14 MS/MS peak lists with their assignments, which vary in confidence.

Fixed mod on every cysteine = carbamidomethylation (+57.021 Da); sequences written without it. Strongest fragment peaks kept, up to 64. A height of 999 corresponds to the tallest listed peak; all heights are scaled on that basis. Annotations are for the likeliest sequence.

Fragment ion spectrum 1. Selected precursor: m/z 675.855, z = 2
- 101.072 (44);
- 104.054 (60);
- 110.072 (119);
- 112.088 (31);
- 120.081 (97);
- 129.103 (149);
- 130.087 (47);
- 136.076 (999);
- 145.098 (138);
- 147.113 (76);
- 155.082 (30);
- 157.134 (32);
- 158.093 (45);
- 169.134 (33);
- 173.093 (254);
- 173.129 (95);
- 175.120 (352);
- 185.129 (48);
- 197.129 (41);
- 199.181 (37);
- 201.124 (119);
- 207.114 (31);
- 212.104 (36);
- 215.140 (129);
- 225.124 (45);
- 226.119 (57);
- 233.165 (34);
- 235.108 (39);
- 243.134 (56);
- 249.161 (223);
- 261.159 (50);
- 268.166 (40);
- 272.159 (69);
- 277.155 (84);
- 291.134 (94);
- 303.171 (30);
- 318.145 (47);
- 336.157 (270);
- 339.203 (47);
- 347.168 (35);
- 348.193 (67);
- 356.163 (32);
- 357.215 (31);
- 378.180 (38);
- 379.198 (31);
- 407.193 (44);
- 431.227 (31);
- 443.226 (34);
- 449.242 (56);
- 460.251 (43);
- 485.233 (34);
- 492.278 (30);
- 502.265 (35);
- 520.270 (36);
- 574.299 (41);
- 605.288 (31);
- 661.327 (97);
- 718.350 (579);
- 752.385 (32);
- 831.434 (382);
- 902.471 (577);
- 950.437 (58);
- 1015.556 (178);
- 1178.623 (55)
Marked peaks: {"y1+ +R": 175.120, "y3+ +GD": 347.168, "y4+ +L": 460.251, "y5+ +N": 574.299, "y6+ +S": 661.327, "y7+ +G": 718.350, "y8+ +L": 831.434, "y9+ +A": 902.471, "y10+ +I": 1015.556, "y11+ +Y": 1178.623, "b2+ +TA": 173.093, "b3+ +Y": 336.157, "b4+ +I": 449.242, "b5+ +A": 520.270, "y1-NH3+": 158.093, "y4-NH3+": 443.226, "b2-H2O+": 155.082, "b3-H2O+": 318.145, "b4-H2O+": 431.227, "b5-H2O+": 502.265, "a2+": 145.098, "int(IA-CO)": 157.134, "int(IA)": 185.129, "int(AY-CO)": 207.114, "int(AY)": 235.108, "int(YI-CO)": 249.161, "int(YI)": 277.155, "int(AYI)": 348.193, "immonium R-NH3": 112.088, "immonium Y": 136.076}
Top hit: TAYIALGSNLGDR - 99%

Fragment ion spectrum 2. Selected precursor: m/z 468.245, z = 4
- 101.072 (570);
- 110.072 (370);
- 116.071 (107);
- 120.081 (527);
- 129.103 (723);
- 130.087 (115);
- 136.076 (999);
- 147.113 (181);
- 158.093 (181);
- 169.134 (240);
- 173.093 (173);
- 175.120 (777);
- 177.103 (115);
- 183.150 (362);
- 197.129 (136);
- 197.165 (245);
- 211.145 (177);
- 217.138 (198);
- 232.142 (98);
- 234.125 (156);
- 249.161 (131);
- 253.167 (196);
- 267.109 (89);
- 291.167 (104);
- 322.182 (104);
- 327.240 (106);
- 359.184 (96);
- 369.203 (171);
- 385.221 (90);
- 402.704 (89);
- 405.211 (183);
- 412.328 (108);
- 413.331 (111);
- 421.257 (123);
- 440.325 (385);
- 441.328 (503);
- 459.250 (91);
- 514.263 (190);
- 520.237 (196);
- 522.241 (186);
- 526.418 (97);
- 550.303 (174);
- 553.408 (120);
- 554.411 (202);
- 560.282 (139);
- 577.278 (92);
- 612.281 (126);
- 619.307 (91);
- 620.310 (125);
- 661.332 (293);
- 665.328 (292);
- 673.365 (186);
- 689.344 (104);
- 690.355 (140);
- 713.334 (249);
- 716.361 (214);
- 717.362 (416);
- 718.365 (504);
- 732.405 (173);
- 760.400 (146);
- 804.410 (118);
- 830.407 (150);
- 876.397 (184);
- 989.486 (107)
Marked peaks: {"y1+ +R": 175.120, "y2+ +G": 232.142, "y3+ +H": 369.203, "y5+ +NE": 612.281, "y6+ +T": 713.334, "y7+ +Y": 876.397, "y8+ +L": 989.486, "y1-NH3+": 158.093, "immonium H": 110.072, "immonium Y": 136.076}
Top hit: LKEHYPILYTNEHGR - 99%

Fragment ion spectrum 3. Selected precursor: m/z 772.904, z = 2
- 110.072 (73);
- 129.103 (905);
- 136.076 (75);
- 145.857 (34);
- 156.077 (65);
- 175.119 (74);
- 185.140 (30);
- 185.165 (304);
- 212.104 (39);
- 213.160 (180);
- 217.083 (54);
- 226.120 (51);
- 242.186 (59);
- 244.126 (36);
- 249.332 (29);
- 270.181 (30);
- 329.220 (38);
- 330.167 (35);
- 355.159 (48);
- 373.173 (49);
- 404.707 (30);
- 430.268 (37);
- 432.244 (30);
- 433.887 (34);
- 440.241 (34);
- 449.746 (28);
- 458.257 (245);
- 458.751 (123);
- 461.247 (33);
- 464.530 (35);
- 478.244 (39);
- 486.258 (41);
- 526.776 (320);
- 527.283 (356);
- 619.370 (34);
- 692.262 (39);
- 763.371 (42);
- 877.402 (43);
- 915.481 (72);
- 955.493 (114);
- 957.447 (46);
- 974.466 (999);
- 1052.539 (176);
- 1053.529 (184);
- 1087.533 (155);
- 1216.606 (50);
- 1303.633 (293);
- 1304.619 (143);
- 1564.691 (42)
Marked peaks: {"y1+ +R": 175.119, "y4+ +TNA": 461.247, "y7+ +SSQ": 763.371, "y8+ +N": 877.402, "y9+ +P": 974.466, "y10+ +L": 1087.533, "y11+ +E": 1216.606, "y12+ +S": 1303.633, "b2+ +IK": 242.186, "b3+ +S": 329.220, "b4+ +E": 458.257, "y9-NH3+": 957.447, "a4+": 430.268, "int(SEL)": 330.167}
Top hit: IKSELPNSSQTNAR - 99%

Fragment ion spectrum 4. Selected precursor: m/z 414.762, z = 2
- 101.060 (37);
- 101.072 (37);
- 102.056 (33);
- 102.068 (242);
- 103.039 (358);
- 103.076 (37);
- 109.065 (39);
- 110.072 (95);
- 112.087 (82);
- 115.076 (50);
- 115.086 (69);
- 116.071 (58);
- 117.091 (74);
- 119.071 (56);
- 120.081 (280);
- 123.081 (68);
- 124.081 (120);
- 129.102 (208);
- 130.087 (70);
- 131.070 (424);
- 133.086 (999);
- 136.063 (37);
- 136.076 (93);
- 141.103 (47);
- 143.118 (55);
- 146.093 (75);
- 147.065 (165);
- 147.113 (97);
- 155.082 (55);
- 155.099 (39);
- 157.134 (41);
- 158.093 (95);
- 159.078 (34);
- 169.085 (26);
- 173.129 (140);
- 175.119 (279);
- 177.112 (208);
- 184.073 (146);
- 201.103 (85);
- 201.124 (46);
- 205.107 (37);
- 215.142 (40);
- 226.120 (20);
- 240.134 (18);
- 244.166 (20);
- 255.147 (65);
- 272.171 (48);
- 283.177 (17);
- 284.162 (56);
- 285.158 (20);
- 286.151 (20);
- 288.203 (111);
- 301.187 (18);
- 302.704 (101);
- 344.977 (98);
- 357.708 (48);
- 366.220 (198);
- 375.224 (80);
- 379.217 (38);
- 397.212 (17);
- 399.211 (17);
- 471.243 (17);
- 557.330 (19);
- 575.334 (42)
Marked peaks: {"y1+ +R": 175.119, "y1-NH3+": 158.093, "b5-H2O++": 283.177, "immonium R-NH3": 112.087}
Top hit: KARNLAR - 60%

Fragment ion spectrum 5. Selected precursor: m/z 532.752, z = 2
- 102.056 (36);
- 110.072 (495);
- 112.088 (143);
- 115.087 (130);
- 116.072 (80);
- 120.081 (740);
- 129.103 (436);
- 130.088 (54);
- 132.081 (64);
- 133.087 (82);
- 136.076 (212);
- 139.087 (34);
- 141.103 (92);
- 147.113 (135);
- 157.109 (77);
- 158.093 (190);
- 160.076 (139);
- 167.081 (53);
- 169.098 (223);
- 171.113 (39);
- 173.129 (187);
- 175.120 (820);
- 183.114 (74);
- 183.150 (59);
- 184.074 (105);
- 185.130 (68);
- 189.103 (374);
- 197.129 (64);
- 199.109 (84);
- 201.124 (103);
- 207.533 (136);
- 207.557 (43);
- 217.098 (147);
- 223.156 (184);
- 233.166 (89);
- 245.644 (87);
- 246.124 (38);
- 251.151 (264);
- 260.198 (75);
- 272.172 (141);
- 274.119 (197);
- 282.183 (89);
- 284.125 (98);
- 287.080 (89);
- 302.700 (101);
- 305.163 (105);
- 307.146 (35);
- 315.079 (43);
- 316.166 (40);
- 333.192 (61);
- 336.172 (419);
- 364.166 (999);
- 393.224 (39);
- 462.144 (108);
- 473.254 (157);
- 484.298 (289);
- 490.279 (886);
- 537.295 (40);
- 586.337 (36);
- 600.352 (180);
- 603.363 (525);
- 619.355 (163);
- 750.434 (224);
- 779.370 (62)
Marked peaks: {"y1+ +R": 175.120, "y3+ +AF": 393.224, "y4+ +P": 490.279, "y4++": 245.644, "y5+ +L": 603.363, "y6+ +F": 750.434, "b2+ +S[+79.9663]F": 315.079, "b3+ +F": 462.144, "y1-H2O+": 157.109, "y1-NH3+": 158.093, "y2-NH3+": 305.163, "y4-NH3+": 473.254, "y5-NH3+": 586.337, "b2-H3PO4+": 217.098, "b3-H3PO4+": 364.166, "a2+": 287.080, "int(PA-CO)": 141.103, "int(PA)": 169.098, "int(LPA)": 282.183, "int(PAF)": 316.166, "immonium R-NH3": 112.088, "immonium F": 120.081}
Top hit: S[+79.9663]FFLPAFR - 99%

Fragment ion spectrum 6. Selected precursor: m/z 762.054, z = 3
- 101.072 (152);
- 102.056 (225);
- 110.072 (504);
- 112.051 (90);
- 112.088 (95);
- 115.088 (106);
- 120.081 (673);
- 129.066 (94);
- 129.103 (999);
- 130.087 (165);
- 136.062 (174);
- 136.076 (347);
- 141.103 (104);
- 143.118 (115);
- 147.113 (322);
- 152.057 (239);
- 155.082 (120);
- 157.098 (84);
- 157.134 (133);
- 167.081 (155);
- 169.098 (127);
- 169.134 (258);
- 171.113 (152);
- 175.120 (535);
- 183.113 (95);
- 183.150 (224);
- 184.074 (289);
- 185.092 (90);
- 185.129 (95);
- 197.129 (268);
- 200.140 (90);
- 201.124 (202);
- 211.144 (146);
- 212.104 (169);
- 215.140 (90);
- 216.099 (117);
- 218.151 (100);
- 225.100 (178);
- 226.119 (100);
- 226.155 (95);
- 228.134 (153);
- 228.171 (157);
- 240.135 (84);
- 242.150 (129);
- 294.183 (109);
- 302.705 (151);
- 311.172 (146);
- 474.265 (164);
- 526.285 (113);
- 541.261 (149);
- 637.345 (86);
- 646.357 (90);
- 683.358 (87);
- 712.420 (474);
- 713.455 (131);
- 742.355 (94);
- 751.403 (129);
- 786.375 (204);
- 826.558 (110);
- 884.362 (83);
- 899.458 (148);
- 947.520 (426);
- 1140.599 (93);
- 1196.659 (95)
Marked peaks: {"y1+ +K": 147.113, "y2+ +F": 294.183, "y6+": 751.403, "y8+ +PV": 947.520, "y8++": 474.265, "b8+": 884.362, "y1-H2O+": 129.103, "y1-NH3+": 130.087, "b8-H3PO4+": 786.375, "b9-H3PO4+": 899.458, "b12-H3PO4+": 1140.599, "int(GAV)": 228.134, "int(LGA)": 242.150, "int(PVN)": 311.172, "int(PVNTE)": 541.261, "immonium E": 102.056, "immonium R-NH3": 112.088, "immonium F": 120.081}
Top hit: T[+79.9663]SRGTTAELLGAVPVNTELFK - 35% or TS[+79.9663]RGTTAELLGAVPVNTELFK - 20% or TSRGT[+79.9663]TAELLGAVPVNTELFK - 20% or TSRGTT[+79.9663]AELLGAVPVNTELFK - 15%
Positional isomers that this scan does not fully resolve.

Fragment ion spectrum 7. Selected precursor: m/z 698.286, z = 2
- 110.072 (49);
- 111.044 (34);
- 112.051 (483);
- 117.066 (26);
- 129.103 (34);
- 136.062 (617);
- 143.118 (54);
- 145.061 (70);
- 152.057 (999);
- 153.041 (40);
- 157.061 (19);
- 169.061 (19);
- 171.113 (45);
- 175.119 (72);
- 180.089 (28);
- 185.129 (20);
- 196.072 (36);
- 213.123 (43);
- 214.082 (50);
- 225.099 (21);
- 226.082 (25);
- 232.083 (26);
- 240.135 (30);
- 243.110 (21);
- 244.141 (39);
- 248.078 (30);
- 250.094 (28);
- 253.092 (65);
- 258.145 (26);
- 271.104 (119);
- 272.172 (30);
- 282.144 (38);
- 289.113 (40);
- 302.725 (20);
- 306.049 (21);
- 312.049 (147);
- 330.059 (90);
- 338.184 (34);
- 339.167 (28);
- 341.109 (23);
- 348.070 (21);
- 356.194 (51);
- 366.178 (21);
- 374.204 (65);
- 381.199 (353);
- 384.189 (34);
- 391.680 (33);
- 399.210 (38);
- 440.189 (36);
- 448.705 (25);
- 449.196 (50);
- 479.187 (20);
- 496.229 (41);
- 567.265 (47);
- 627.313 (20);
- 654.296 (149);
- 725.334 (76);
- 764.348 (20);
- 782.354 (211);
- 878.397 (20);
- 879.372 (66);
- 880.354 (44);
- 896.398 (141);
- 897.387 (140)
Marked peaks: {"y1+ +R": 175.119, "b2+ +GS": 145.061, "b4+ +SG": 289.113, "y2-H3PO4+": 244.141, "y3-H3PO4+": 381.199, "y4-H3PO4+": 496.229, "y5-H3PO4+": 567.265, "y6-H3PO4+": 654.296, "y7-H3PO4+": 725.334, "y8-H3PO4+": 782.354, "y8-H3PO4++": 391.680, "y9-H3PO4+": 896.398, "y9-H3PO4++": 448.705, "b3-H2O+": 214.082, "b4-H2O+": 271.104, "b5-H2O+": 384.189, "a2+": 117.066, "int(SGL-H2O)": 240.135, "int(NGA)": 243.110, "int(SGL)": 258.145, "int(LNGA)": 356.194, "immonium H": 110.072}
Top hit: GSSGLNGASADHS[+79.9663]R - 99%

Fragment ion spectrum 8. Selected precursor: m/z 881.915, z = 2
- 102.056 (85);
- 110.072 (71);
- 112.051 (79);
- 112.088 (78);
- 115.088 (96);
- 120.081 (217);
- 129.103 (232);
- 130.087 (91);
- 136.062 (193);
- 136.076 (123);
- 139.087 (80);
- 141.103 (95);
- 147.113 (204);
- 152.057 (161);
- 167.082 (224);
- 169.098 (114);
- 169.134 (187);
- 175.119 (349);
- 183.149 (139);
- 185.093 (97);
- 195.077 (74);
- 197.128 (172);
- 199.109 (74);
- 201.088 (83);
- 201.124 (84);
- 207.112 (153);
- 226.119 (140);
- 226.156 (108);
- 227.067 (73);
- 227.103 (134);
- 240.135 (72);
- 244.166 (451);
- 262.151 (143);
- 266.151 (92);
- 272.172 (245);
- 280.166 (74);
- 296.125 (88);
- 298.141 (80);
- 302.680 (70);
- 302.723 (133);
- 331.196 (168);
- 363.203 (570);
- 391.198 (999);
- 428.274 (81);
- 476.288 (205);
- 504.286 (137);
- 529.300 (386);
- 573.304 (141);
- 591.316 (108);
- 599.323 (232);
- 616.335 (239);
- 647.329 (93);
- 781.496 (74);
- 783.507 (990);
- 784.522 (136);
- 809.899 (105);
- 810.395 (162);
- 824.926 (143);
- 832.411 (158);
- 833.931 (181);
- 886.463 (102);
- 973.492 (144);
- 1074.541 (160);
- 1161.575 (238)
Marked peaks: {"y1+ +K": 147.113, "y2+ +P": 244.166, "y3+ +S": 331.196, "y5+ +PT": 529.300, "y6+ +S": 616.335, "y9+ +GNV": 886.463, "y10+ +S": 973.492, "y11+ +T": 1074.541, "y12+ +S": 1161.575, "y1-H2O+": 129.103, "y1-NH3+": 130.087, "y2-H2O+": 226.156, "b2-H2O+": 207.112, "b4-H3PO4+": 391.198, "b5-H3PO4+": 504.286, "b6-H3PO4+": 591.316, "a2+": 197.128}
Top hit: [-17.0265]-QIS[+79.9663]PLSTSGNVSPTSPK - 99%

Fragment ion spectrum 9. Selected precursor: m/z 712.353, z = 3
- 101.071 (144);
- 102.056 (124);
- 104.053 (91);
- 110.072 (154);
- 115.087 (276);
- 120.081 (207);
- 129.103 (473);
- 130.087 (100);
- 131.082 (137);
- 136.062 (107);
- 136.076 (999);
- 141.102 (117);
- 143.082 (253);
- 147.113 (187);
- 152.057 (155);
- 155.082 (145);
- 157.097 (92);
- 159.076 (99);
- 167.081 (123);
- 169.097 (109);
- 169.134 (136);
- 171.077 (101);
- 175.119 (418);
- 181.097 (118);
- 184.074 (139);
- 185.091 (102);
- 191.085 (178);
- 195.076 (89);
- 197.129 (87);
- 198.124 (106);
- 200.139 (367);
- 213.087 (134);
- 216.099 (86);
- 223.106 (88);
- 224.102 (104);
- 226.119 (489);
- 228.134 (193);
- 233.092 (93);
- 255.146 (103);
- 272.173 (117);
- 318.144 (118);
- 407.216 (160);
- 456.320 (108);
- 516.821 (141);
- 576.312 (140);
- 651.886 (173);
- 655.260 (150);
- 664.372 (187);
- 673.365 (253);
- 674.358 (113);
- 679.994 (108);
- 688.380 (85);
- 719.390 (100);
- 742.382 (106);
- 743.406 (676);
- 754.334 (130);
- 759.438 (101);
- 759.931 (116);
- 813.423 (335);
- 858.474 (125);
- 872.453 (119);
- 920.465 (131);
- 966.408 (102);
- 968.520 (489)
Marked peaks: {"y1+ +R": 175.119, "y6+": 576.312, "y7+ +P": 673.365, "b2+ +NL": 228.134, "y8-H3PO4+": 742.382, "y9-H3PO4+": 813.423, "y9-H3PO4++": 407.216, "a2+": 200.139, "immonium E": 102.056}
Top hit: NLLKNEGEGLGVAS[+79.9663]PGTTAAR - 90%

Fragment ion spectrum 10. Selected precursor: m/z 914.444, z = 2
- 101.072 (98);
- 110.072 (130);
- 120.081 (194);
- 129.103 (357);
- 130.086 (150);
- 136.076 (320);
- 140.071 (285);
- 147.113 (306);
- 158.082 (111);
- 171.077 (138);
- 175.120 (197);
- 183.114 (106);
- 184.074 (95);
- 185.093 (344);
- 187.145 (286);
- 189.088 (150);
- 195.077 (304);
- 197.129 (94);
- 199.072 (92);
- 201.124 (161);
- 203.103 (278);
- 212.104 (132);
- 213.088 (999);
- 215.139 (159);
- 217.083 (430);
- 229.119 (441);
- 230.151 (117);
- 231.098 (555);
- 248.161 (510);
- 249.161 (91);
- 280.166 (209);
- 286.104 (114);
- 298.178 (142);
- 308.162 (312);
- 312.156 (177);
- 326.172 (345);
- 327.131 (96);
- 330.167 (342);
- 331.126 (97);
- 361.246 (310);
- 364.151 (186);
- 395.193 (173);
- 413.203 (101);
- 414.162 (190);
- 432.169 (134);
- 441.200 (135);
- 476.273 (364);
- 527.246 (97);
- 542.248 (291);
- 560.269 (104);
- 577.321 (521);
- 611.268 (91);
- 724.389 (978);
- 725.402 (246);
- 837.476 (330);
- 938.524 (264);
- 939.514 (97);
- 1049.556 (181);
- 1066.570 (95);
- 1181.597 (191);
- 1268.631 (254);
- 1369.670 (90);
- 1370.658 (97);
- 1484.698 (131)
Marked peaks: {"y1+ +K": 147.113, "y2+ +T": 248.161, "y3+ +L": 361.246, "y4+ +D": 476.273, "y5+ +T": 577.321, "y6+ +F": 724.389, "y7+ +I": 837.476, "y8+ +T": 938.524, "y9+ +Q": 1066.570, "y10+ +D": 1181.597, "y11+ +S": 1268.631, "y12+ +T": 1369.670, "y13+ +D": 1484.698, "b2+ +ET": 231.098, "y1-H2O+": 129.103, "y1-NH3+": 130.086, "y2-H2O+": 230.151, "y9-NH3+": 1049.556, "b2-H2O+": 213.088, "b3-H2O+": 326.172, "b4-H2O+": 441.200, "b5-H2O+": 542.248, "a2+": 203.103, "int(TS-H2O)": 171.077, "int(TI-CO)": 187.145, "int(TS)": 189.088, "int(TI-H2O)": 197.129, "int(DT-H2O)": 199.072, "int(ID-CO)": 201.124, "int(TI)": 215.139, "int(DT)": 217.083, "int(ID)": 229.119, "int(TID-H2O)": 312.156, "int(TID)": 330.167, "int(SDQ)": 331.126, "int(FTD)": 364.151, "immonium Q": 101.072, "immonium F": 120.081}
Top hit: ETIDTSDQTIFTDLTK - 99%

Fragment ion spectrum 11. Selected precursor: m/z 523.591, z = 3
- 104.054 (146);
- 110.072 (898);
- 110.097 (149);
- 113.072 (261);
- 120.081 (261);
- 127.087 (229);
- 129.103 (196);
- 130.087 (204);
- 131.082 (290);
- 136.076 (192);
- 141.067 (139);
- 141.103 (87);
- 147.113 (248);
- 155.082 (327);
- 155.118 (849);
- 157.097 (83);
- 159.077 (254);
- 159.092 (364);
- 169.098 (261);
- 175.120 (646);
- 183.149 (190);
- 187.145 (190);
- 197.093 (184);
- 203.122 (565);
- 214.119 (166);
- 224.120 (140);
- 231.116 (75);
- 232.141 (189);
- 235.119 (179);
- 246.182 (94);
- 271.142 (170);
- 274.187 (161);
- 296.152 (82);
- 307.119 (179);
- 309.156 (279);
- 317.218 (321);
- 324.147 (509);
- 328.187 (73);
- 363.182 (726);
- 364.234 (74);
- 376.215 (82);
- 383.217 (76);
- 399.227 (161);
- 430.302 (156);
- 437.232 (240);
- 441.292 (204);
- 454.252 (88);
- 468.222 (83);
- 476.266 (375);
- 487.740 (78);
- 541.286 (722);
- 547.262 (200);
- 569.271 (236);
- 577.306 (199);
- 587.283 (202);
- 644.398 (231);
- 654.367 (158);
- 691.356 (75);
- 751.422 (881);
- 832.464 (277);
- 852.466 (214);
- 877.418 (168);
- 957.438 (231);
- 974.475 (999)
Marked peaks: {"y1+ +R": 175.120, "y2+ +G": 232.141, "y3+ +M": 363.182, "y4+ +I": 476.266, "y6+ +NT": 691.356, "y8+ +GE": 877.418, "y9+ +P": 974.475, "y9++": 487.740, "b2+ +GT": 159.077, "b10++": 547.262, "y9-NH3+": 957.438, "b2-H2O+": 141.067, "a2+": 131.082, "int(LWH)": 437.232, "immonium M": 104.054, "immonium H": 110.072, "immonium W": 159.092}
Top hit: GTLWHPGENTIMGR - 99%

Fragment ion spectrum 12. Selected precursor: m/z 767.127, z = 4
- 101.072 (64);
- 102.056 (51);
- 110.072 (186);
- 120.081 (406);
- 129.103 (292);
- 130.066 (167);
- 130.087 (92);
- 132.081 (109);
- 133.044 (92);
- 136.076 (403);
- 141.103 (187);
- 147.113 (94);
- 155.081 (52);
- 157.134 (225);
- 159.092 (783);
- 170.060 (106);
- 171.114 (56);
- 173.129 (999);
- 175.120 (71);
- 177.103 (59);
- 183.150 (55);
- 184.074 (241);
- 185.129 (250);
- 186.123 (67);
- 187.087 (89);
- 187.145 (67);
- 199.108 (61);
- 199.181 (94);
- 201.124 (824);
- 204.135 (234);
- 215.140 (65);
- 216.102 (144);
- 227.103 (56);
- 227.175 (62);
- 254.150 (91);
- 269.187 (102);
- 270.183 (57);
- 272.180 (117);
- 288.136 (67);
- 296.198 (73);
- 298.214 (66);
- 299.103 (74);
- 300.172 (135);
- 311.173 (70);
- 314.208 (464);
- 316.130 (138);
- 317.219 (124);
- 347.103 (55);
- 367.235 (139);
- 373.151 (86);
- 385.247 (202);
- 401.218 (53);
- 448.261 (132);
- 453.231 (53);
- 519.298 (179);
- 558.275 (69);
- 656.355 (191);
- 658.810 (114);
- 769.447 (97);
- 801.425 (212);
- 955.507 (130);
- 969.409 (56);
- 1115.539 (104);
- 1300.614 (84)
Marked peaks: {"y1+ +K": 147.113, "y2+ +G": 204.135, "y3+ +L": 317.219, "y4+ +M": 448.261, "y5+ +A": 519.298, "y6+ +H": 656.355, "y7+ +I": 769.447, "y9+ +GE": 955.507, "y10+ +C": 1115.539, "y10++": 558.275, "y13+ +GGA": 1300.614, "b2+ +SL": 201.124, "b3+ +L": 314.208, "b4+ +A": 385.247, "y1-H2O+": 129.103, "y1-NH3+": 130.087, "y2-H2O+": 186.123, "b3-H2O+": 296.198, "b4-H2O+": 367.235, "a2+": 173.129, "int(LA-CO)": 157.134, "int(LG)": 171.114, "int(LA)": 185.129, "int(LL-CO)": 199.181, "int(LL)": 227.175, "int(WE-CO)": 288.136, "int(LLA)": 298.214, "int(LW)": 300.172, "int(WE)": 316.130, "int(CGE)": 347.103, "int(WEG)": 373.151, "int(IHAM)": 453.231, "immonium E": 102.056, "immonium H": 110.072, "immonium F": 120.081, "immonium C(cam)": 133.044, "immonium Y": 136.076, "immonium W": 159.092}
Top hit: SLLALWEGFYNDKDLGGACGEIHAMLGK - 90%

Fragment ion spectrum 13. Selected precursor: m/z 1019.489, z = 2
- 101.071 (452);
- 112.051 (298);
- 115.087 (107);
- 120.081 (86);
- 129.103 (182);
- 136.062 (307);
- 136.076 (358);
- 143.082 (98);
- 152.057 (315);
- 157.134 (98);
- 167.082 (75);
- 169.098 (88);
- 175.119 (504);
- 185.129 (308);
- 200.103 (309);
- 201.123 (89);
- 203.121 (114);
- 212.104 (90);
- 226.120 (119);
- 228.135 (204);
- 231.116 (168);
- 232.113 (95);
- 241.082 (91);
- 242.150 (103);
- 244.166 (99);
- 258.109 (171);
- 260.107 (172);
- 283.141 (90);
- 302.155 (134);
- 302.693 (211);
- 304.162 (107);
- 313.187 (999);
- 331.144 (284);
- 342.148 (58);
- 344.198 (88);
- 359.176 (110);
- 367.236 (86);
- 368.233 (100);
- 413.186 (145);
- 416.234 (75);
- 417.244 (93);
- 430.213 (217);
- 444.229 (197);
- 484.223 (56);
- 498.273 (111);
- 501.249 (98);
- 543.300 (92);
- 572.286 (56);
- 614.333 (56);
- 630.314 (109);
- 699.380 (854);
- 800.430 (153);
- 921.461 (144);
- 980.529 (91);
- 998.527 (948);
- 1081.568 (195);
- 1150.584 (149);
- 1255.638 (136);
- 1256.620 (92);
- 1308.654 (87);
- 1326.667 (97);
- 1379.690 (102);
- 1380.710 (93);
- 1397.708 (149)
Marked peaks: {"y1+ +R": 175.119, "y2+ +E": 304.162, "y3+ +L": 417.244, "y6+ +PNA": 699.380, "y7+ +T": 800.430, "y9+ +PT": 998.527, "b2+ +IA": 185.129, "b3+ +Q": 313.187, "b4+ +M": 444.229, "b5+ +V": 543.300, "b6+ +A": 614.333, "y10-H3PO4+": 1081.568, "y12-H3PO4+": 1255.638, "y13-H3PO4+": 1326.667, "y14-H3PO4+": 1397.708, "a2+": 157.134, "a4+": 416.234, "int(AA-CO)": 115.087, "int(AA)": 143.082, "int(AQ)": 200.103, "int(MV-CO)": 203.121, "int(PN)": 212.104, "int(MV)": 231.116, "int(QM-CO)": 232.113, "int(VAA)": 242.150, "int(QM)": 260.107, "int(PNA)": 283.141, "int(MVA)": 302.155, "int(AQM)": 331.144, "int(QMV)": 359.176, "int(AQMV)": 430.213, "immonium Q": 101.071}
Top hit: IAQMVAASST[+79.9663]PTTPNALER - 85% or IAQMVAAS[+79.9663]STPTTPNALER - 5%
Positional isomers that this scan does not fully resolve.

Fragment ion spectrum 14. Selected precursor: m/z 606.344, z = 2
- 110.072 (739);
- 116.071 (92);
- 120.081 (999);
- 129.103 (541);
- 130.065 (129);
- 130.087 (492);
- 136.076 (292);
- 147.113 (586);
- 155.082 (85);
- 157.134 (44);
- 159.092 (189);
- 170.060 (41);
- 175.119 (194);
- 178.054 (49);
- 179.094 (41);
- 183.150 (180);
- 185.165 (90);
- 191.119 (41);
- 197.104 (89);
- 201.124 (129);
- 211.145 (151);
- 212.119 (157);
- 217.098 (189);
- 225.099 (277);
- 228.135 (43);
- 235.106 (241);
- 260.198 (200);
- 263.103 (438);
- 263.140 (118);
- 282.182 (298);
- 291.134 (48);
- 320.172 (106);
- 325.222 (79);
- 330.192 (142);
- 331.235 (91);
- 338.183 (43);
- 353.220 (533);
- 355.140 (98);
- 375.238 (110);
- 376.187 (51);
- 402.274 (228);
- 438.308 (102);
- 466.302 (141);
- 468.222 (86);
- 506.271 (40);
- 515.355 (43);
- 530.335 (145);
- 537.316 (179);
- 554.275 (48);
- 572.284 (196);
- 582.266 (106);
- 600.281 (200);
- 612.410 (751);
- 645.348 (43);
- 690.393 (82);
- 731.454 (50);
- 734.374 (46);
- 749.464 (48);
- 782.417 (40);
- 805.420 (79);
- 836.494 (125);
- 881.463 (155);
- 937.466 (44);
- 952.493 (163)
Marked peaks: {"y1+ +K": 147.113, "y2+ +L": 260.198, "y3+ +A": 331.235, "y4+ +A": 402.274, "y5+ +I": 515.355, "y6+ +P": 612.410, "y7+ +H": 749.464, "y7++": 375.238, "y8+ +S": 836.494, "b2+ +FD": 263.103, "b3+ +L": 376.187, "b5+ +SH": 600.281, "b8+ +PIA": 881.463, "b9+ +A": 952.493, "y1-H2O+": 129.103, "y1-NH3+": 130.087, "b5-H2O+": 582.266, "a2+": 235.106, "a5+": 572.284, "int(PI-CO)": 183.150, "int(SH-CO)": 197.104, "int(LS)": 201.124, "int(PI)": 211.145, "int(SH)": 225.099, "int(PIA)": 282.182, "int(LSH-H2O)": 320.172, "int(LSH)": 338.183, "int(PIAA)": 353.220, "int(PIAAL)": 466.302, "immonium H": 110.072, "immonium F": 120.081}
Top hit: FDLSHPIAALK - 99%

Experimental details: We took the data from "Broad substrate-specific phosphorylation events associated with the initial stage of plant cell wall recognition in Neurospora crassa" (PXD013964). Taxon: Neurospora crassa. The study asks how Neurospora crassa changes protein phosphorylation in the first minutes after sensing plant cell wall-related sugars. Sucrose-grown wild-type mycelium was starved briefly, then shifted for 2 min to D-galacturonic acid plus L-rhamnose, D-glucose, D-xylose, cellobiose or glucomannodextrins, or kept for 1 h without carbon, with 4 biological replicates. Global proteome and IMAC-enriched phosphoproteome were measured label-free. Digestion of the proteins employed trypsin. Measured on Q Exactive.